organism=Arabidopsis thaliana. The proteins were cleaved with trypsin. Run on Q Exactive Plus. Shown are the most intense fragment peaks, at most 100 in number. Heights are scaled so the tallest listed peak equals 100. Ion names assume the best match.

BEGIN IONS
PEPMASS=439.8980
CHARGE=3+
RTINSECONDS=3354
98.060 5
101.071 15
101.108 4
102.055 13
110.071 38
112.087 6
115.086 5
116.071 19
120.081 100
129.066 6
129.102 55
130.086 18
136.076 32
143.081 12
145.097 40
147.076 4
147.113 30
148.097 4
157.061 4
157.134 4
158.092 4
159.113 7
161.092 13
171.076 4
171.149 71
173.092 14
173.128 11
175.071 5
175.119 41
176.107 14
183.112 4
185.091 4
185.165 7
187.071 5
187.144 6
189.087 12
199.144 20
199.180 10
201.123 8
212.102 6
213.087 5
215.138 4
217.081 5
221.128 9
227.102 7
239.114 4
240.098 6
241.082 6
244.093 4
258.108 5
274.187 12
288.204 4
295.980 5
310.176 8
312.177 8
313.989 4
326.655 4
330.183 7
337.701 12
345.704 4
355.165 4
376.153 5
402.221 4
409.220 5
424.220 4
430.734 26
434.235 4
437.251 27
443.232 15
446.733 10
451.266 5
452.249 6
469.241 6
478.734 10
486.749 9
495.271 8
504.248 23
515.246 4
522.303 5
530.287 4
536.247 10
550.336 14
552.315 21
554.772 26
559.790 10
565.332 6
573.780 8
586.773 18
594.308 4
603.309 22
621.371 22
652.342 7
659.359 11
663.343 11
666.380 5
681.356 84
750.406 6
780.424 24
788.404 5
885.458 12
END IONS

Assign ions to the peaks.
- a1, 101.108
- immonium E, 102.055
- immonium H, 110.071
- y1-18, 129.102
- y1-17, 130.086
- immonium Y, 136.076
- y2-17^2, 147.076
- y1, 147.113
- b4-17^2, 185.091
- b2-17, 227.102
- y2, 310.176
- b6^2, 326.655
- y7^2, 402.221
- y4-18, 434.235
- y4, 452.249
- b9^2, 469.241
- b5, 515.246
- y5, 565.332
- y11-17^2, 586.773
- y6, 666.380

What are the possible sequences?
KDAAEHTLAAYK (confident, 99%)
Probable second peptide in the scan: TASSSPEHLSFR, charge 3, m/z 440.22; its peaks: b2 173.092, y1 175.119, y3 409.220, y4 522.303, y5 659.359, y6 788.404, y7 885.458